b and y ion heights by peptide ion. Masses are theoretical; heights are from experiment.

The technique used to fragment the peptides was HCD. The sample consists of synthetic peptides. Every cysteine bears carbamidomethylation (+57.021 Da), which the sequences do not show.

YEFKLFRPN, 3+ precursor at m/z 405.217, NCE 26
646.367[100] [y5]
533.283[89] [y4]
461.269[54] [y7(2+)]
525.790[52] [y8(2+)]
387.735[31] [y6(2+)]
293.113[19] [b2]
386.215[19] [y3]
774.462[16] [y6]
230.114[14] [y2]
440.182[3] [b3]
492.769[2] [b7(2+)]
133.061[1] [y1]
323.687[1] [y5(2+)]
341.184[1] [b5(2+)]

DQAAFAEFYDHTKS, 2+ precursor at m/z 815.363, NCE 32
244.093[100] [b2]
315.130[88] [b3]
386.167[26] [b4]
1097.490[21] [y9]
472.251[20] [y4]
1244.558[20] [y10]
897.410[12] [y7]
1315.595[12] [y11]
587.278[11] [y5]
1026.453[11] [y8]
750.342[9] [y6]
1386.632[9] [y12]
234.145[5] [y2]
335.193[5] [y3]
533.235[4] [b5]
604.273[2] [b6]
622.783[2] [y10(2+)]
733.315[2] [b7]
658.301[1] [y11(2+)]
693.820[1] [y12(2+)]

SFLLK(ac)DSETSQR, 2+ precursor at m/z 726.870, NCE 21
822.359[100] [y7]
609.820[98] [y10(2+)]
992.464[94] [y8]
348.192[69] [b3]
1105.548[48] [y9]
553.278[46] [y9(2+)]
631.381[37] [b5]
235.108[35] [b2]
707.332[32] [y6]
461.276[30] [b4]
491.257[25] [y4]
390.210[21] [y3]
746.408[15] [b6]
1218.632[14] [y10]
620.300[11] [y5]
496.736[10] [y8(2+)]
175.119[9] [y1]
303.178[9] [y2]
1063.531[9] [b9]
962.483[8] [b8]
833.440[5] [b7]
683.354[4] [y11(2+)]
1278.621[4] [b11]
1150.563[2] [b10]

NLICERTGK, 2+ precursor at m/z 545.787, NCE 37
750.356[100] [y6]
863.440[91] [y7]
228.134[41] [b2]
147.113[17] [y1]
590.326[15] [y5]
432.224[14] [y7(2+)]
341.218[11] [b3]
375.682[10] [y6(2+)]
461.283[7] [y4]
488.766[7] [y8(2+)]

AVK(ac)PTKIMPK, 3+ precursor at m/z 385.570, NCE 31
244.166[100] [y2]
814.486[78] [y7]
492.799[59] [y8(2+)]
407.746[49] [y7(2+)]
375.206[34] [y3]
171.113[29] [b2]
341.218[29] [b3]
147.113[27] [y1]
717.433[26] [y6]
488.290[17] [y4]
616.385[15] [y5]
456.273[4] [b8(2+)]
359.220[2] [y6(2+)]
542.333[2] [y9(2+)]
780.498[2] [b7]